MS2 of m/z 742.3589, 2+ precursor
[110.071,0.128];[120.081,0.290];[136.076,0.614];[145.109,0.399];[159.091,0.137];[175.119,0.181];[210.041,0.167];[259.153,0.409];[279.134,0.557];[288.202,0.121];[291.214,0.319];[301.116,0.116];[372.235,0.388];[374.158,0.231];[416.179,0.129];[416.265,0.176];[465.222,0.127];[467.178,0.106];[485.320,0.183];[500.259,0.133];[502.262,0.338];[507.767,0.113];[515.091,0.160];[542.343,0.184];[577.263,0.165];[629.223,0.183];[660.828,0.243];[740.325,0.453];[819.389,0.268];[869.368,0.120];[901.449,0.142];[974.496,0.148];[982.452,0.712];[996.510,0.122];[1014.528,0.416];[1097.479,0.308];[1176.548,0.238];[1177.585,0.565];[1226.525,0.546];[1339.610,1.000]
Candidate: unknown

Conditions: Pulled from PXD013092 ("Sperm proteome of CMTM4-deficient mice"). Organism(s): Mus musculus. Sample details: material: sperm; itraq mix: Cmtm4 knockout and wild type. The proteins underwent trypsin digestion. Recorded on Q Exactive.